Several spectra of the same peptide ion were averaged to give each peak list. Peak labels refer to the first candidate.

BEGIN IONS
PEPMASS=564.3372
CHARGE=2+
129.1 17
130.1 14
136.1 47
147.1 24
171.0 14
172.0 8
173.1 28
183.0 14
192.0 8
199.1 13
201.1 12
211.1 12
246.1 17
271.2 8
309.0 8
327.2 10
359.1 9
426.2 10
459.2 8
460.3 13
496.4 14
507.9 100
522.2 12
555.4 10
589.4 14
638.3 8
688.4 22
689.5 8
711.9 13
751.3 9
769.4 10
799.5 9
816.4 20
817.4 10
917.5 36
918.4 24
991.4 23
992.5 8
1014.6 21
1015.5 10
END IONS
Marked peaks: 147.1 y1; 246.1 y2; 359.1 y3; 460.3 y4; 589.4 y5; 688.4 y6; 816.4 y7; 917.5 y8; 459.2 y8(2+); 1014.6 y9; 507.9 y9(2+); 211.1 b2; 769.4 b7; 129.1 y1-H2O; 522.2 b5-NH3; 751.3 b7-H2O; 183.0 a2; 555.4 prec-H2O(2+); 689.5 y6 13C; 817.4 y7 13C; 918.4 y8 13C; 1015.5 y9 13C
First choice: IPTQVETLVK
Certainty: confident, 99%
Mods: none | Molecular formula: C51H90N12O16 | Backbone bonds with an ion: 9 of 9 | Residues whose order the peaks leave open: none

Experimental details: The biological material was derived from Zea mays. Fragmentation used: HCD. MS2 resolution: low (0.5 m/z tolerance).